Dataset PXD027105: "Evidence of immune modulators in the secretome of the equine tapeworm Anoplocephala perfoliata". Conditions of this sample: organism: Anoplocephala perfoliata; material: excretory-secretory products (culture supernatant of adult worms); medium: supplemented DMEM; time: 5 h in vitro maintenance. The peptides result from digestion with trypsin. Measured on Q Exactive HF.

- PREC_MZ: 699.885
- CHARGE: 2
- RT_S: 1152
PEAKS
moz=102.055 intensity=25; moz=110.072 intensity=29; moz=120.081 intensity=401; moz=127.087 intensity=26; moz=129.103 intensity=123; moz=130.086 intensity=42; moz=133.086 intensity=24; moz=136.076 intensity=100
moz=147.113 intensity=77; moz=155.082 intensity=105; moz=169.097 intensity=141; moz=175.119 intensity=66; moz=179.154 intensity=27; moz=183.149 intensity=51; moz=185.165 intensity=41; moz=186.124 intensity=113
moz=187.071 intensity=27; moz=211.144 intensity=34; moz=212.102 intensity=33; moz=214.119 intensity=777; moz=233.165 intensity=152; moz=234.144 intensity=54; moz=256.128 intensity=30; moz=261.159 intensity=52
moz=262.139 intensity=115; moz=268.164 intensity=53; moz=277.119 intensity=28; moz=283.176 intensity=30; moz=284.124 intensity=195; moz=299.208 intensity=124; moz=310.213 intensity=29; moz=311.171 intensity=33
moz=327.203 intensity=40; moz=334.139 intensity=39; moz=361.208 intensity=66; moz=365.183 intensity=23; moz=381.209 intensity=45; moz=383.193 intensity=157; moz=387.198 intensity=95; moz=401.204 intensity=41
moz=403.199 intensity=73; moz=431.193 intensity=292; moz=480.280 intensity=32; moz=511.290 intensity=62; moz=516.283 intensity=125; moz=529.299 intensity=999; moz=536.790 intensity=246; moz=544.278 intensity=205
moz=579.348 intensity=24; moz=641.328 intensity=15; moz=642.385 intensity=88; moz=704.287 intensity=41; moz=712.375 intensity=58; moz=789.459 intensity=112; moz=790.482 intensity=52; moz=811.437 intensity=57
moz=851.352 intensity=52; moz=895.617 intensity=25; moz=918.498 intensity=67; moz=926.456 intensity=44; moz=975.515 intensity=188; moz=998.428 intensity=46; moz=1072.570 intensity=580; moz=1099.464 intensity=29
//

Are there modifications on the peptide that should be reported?
Modifications to report: none.

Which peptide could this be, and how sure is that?
GGVIPGEFIPAVDK (very strong)

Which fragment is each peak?
y1 at 147.113, y2 at 262.139, y3 at 361.208, y5 at 529.299, y6 at 642.385, y7 at 789.459, y8 at 918.498, y9 at 975.515, y10 at 1072.570, y10(2+) at 536.790, b3 at 214.119, b4 at 327.203, y1-H2O at 129.103, y1-NH3 at 130.086, y5-H2O at 511.290, a3 at 186.124, a4 at 299.208, int(PG-CO) at 127.087, int(PG) at 155.082, int(PA) at 169.097, int(IP-CO) at 183.149, int(GE) at 187.071, int(IP) at 211.144, int(FI-CO) at 233.165, int(FI) at 261.159, int(IPG) at 268.164, int(EF) at 277.119, int(PGE) at 284.124, int(VIP) at 310.213, int(GEF) at 334.139, int(PAVD) at 383.193, int(PGEF) at 431.193, int(PGEFI) at 544.278, int(PGEFIP) at 641.328, immonium E at 102.055, immonium F at 120.081

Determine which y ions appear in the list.
y1, y2, y3, y5, y6, y7, y8, y9 and y10.